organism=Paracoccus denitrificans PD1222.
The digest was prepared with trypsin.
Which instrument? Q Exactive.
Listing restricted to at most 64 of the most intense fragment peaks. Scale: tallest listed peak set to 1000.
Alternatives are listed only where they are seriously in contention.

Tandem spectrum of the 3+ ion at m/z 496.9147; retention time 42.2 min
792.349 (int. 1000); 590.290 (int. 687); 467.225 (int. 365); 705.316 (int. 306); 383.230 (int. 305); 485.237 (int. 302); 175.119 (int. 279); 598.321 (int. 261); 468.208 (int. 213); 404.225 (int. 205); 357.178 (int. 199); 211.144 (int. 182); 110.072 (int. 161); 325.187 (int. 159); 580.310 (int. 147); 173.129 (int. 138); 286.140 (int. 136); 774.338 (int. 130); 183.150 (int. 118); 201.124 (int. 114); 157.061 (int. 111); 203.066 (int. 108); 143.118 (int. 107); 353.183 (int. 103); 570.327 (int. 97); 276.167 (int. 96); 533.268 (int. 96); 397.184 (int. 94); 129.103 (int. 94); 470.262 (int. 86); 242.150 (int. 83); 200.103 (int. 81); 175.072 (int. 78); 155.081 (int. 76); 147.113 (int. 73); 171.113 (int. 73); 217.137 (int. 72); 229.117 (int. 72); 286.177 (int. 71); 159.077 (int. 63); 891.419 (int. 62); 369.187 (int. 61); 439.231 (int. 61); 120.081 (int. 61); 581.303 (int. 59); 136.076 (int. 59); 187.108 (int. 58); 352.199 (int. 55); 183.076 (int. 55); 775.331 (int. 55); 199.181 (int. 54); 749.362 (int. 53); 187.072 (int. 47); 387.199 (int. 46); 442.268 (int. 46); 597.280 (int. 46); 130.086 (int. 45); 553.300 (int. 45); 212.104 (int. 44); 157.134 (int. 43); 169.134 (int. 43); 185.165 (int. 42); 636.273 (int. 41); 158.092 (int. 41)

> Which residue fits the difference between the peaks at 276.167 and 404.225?
The residue matching the gap of 128.058 is glutamine (Q), residue mass 128.059.

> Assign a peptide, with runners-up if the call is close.
QAGIDIVSDGEQTR - 0.99

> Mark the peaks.
143.118 internal GI-CO | 158.092 y1-NH3 | 159.077 internal GE-CO | 171.113 internal GI | 175.072 internal SD-CO | 175.119 y1 | 183.076 b2-NH3 | 187.072 internal GE | 187.108 internal VS | 200.103 b2 | 201.124 internal ID-CO | 203.066 internal SD | 229.117 internal ID | 242.150 internal AGI | 276.167 y2 | 286.140 internal GID | 352.199 b4-H2O | 353.183 b4-NH3 | 357.178 internal AGID | 387.199 y3-NH3 | 404.225 y3 | 467.225 b5-H2O | 468.208 b5-NH3 | 485.237 b5 | 533.268 y4 | 570.327 a6 | 580.310 b6-H2O | 590.290 y5 | 598.321 b6 | 705.316 y6 | 774.338 y7-H2O | 792.349 y7 | 891.419 y8

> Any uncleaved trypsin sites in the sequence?
Count: 0.

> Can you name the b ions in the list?
b2, b5 and b6.

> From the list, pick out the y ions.
y1, y2, y3, y4, y5, y6, y7 and y8.

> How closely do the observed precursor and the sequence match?
The calculated m/z is 496.9145, so the error is +0.4 ppm.